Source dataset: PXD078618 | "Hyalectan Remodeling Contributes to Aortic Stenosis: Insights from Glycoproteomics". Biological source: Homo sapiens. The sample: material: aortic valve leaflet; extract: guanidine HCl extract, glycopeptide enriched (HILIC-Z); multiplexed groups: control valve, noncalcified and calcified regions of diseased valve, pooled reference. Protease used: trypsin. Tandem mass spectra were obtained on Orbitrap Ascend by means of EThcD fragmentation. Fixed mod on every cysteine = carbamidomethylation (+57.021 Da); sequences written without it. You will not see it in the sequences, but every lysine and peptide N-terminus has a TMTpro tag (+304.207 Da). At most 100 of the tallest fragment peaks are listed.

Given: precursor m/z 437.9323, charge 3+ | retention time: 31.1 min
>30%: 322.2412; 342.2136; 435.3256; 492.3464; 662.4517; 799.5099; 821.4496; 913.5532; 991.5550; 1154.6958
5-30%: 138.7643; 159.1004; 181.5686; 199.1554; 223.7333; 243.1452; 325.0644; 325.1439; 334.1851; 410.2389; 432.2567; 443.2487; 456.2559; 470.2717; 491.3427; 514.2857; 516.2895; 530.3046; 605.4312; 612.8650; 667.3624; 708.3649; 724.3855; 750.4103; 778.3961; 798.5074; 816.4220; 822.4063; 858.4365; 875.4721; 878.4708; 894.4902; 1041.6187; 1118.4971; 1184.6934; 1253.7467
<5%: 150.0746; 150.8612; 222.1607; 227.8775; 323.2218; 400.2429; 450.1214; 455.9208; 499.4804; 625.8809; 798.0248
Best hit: LGLGHNQIR
Match confidence: 99%
PTMs: only the fixed ones
Chemical formula: C51[13C]7H99N17[15N]2O15
Monoisotopic mass: 1310.7744 Da
Precursor error: +0.5 ppm
Explained intensity: 59%
Cleavages seen: 8 of 8
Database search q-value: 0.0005
Protein: Biglycan (BGN, P21810)
Residues: 258-266
Protein's organism: Homo sapiens
Measured neutral mass: 1310.775 Da
Stretches of unproven order: none
Assigned peaks: 159.10 is z1; 334.19 is y5++; 400.24 is z3; 432.26 is prec-NH3+++; 435.33 is c1; 492.35 is c2; 514.29 is z4; 530.30 is y4; 605.43 is c3; 662.45 is c4; 667.36 is y5; 708.36 is z6; 724.39 is y6; 798.51 is c5-H; 799.51 is c5; 821.45 is z7; 878.47 is z8; 894.49 is y8; 913.55 is c6; 1041.62 is c7; 1154.70 is c8